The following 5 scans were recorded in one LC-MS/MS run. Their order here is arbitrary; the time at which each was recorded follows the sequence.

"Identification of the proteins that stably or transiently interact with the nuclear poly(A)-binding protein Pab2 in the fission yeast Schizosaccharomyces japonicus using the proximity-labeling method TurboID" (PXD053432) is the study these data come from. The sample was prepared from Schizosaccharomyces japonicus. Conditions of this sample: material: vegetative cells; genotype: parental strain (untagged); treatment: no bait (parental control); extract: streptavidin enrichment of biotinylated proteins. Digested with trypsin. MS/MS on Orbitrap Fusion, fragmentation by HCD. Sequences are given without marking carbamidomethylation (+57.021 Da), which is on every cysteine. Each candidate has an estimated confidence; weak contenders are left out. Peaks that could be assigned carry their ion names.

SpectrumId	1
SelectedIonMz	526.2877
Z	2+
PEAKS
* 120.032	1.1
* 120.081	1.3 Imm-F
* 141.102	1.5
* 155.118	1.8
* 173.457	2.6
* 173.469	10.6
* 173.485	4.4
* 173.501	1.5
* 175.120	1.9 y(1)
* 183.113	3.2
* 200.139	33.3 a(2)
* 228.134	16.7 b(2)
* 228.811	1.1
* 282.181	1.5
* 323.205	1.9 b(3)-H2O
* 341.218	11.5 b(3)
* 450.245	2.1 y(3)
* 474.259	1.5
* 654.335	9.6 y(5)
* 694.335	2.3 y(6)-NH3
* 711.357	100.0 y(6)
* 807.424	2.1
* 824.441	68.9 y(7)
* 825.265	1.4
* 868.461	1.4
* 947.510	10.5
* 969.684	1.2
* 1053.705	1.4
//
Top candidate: NLIGGFFQR, 0.99
RT (min): 50.3

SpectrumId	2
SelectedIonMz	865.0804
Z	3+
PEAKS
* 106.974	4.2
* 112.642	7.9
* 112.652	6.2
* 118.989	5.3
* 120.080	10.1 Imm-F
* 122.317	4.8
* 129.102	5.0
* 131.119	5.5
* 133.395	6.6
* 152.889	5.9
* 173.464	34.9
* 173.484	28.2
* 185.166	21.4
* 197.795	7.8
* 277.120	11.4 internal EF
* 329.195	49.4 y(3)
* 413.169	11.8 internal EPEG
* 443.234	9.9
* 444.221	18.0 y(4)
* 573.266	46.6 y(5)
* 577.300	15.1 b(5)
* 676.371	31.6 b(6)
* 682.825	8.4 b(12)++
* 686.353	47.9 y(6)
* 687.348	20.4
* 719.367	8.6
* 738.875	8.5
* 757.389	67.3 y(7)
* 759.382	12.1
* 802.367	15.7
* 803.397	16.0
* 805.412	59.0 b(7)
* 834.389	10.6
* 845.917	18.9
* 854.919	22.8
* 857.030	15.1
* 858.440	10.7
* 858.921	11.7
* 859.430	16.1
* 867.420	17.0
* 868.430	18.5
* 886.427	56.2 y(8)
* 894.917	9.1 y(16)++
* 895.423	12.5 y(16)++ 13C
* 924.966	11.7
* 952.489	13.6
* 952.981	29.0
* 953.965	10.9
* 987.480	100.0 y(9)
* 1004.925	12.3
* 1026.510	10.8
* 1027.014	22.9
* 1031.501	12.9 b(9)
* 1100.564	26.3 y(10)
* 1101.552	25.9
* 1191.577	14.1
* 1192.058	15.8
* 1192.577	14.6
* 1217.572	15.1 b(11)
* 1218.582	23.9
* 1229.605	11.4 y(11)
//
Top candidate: KYEGVVEPEGEFELTEAIEDGPR, 0.99
RT (min): 51.7

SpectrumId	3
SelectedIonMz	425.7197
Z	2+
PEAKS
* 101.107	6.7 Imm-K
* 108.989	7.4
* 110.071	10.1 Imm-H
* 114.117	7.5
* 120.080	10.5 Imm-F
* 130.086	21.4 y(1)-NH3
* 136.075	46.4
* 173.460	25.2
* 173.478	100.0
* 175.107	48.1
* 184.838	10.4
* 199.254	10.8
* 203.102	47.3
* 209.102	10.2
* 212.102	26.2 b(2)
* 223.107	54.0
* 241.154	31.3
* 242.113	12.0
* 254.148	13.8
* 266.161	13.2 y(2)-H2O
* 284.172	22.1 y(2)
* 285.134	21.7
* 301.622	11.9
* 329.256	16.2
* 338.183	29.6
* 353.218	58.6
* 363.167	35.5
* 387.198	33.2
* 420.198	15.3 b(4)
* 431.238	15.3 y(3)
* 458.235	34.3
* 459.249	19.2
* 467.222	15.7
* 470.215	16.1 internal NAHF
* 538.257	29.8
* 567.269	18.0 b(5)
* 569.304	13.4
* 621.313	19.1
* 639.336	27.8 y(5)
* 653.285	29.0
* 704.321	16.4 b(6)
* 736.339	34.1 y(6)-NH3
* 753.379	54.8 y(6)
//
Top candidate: PNAHFHK, 0.95
RT (min): 18.0

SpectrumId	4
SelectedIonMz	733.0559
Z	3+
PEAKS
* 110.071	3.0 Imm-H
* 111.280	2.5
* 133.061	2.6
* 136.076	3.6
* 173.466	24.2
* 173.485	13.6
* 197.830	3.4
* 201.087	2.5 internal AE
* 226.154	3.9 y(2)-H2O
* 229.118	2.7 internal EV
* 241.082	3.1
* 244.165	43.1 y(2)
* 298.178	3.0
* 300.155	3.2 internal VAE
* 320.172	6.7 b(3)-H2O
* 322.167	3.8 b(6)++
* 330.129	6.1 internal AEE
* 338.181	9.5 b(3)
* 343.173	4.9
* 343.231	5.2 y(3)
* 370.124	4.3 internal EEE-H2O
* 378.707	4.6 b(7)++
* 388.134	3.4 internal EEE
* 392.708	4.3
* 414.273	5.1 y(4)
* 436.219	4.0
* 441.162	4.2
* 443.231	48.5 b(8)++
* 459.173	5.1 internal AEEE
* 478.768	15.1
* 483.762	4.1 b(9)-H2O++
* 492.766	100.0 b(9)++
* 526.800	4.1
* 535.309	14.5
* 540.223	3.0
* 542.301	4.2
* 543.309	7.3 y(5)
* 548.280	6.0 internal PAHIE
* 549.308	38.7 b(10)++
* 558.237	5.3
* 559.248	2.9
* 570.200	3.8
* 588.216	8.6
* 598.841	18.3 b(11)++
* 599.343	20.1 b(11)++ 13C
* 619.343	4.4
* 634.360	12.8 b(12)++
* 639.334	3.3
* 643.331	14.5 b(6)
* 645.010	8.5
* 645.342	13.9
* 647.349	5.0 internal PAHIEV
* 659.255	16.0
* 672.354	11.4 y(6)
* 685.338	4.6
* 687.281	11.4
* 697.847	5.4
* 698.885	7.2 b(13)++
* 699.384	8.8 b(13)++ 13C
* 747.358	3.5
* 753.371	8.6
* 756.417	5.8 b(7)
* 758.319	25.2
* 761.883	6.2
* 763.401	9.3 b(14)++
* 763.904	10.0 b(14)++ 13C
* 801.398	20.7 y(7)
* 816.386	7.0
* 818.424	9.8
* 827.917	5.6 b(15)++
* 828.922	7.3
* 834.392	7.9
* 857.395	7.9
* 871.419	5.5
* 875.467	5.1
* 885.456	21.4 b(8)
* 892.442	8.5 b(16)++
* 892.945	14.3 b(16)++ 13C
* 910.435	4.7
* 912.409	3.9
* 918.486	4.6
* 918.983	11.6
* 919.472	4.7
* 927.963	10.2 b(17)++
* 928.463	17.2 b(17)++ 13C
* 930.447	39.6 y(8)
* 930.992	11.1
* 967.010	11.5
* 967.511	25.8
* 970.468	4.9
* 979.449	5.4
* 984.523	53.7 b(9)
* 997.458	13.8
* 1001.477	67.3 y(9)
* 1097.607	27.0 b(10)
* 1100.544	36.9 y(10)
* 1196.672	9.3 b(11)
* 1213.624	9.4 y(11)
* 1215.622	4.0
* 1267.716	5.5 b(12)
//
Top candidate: LSHPAHIEVIVAEEEEAVPK, 0.99
RT (min): 42.2

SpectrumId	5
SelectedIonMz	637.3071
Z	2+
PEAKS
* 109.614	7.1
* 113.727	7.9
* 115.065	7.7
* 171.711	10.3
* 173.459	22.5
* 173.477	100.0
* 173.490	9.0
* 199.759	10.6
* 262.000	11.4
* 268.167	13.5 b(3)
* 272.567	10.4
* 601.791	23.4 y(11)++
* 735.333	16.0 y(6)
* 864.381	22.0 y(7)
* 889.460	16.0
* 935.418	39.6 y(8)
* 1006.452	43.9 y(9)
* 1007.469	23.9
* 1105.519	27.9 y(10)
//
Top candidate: APVAAEGSEWQ[Deamidated]K, 0.90
RT (min): 26.0